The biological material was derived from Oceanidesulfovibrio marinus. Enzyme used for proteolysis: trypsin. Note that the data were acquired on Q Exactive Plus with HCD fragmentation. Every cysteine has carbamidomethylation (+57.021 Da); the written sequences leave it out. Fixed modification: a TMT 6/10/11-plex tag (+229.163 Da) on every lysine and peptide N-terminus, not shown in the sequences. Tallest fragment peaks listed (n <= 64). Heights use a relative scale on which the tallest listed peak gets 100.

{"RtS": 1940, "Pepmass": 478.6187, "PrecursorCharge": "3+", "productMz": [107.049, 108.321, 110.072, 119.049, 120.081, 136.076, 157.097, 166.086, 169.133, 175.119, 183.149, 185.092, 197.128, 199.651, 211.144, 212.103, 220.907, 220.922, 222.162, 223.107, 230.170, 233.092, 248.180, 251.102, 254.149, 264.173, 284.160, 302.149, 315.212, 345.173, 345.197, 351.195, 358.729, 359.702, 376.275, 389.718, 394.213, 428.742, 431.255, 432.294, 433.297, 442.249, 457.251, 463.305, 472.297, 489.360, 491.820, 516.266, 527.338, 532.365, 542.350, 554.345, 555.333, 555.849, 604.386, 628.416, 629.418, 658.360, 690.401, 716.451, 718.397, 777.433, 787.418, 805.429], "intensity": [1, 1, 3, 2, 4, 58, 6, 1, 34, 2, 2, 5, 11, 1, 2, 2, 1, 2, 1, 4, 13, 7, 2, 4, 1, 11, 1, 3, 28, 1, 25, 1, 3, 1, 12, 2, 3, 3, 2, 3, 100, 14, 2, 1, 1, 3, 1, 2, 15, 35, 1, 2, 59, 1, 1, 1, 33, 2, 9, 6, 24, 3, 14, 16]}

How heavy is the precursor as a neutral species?
The neutral mass is 1432.834 Da, from (m/z − 1.00728) × 3.

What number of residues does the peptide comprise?
9 amino acid residues.

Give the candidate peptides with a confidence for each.
DPIYSPVGK
Estimated confidence: confident

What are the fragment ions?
{"Imm-Y": 136.08, "VG internal": 157.10, "PV-28 internal": 169.13, "PI-28 internal": 183.15, "SP internal": 185.09, "PV internal": 197.13, "PI internal": 211.14, "YS-28 internal": 223.11, "intact tag": 230.17, "YS-18 internal": 233.09, "YS internal": 251.10, "PVG internal": 254.15, "SPV internal": 284.16, "y4^2+": 315.21, "b1": 345.20, "y5^2+": 358.73, "y1": 376.28, "y6-18^2+": 431.26, "y2": 433.30, "b2": 442.25, "a3": 527.34, "y3": 532.37, "b3": 555.33, "y4": 629.42, "a4": 690.40, "y5": 716.45, "b4": 718.40, "a5": 777.43, "b5-18": 787.42, "b5": 805.43}

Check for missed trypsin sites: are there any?
Missed cleavages: none.

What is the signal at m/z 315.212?
The peak at m/z 315.212 comes from y4^2+, that is, the last 4 residues (PVGK), charge 2+.